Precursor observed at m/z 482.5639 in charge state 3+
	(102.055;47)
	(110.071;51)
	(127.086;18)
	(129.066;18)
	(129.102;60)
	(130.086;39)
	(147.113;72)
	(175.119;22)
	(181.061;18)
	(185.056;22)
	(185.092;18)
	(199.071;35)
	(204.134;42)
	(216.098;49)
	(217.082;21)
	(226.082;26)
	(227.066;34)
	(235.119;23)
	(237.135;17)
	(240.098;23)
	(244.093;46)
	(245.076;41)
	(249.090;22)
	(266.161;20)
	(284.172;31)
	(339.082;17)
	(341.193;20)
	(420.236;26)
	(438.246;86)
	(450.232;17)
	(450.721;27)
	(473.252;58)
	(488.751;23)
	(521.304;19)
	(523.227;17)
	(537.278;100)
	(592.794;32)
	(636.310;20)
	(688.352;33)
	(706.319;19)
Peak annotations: y10^2 537.278, y4 438.246, y1 147.113, y1-18 129.102, imm(H) 110.071, a2 216.098, imm(E) 102.055, b2 244.093, y2 204.134, y1-17 130.086, b2-17 227.066, y11-18^2 592.794, b2-18 226.082, y4-18 420.236, int PH 235.119, y9^2 488.751, y3 341.193, int PSSNHI 636.310, int PS 185.092, int PSSNH 523.227
Proposed peptides:
- NEEPSSNHIPHGK: 0.99
Modified residues: none
Error: +0.3 ppm
Matched intensity: 63%
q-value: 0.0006
Source protein: Protein GOLM2 (GOLM2, Q6P4E1)
Location: 228-240
Observed mass: 1444.670 Da
Stretches of unproven order: N1-E2, S5-I9

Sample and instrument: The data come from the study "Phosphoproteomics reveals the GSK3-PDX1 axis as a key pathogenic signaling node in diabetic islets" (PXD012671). Organisms in this study: Homo sapiens and Mus musculus. Experimental condition: material: pancreatic islets. Peptides were generated by digestion with trypsin. Recorded with HCD fragmentation (instrument: Q Exactive).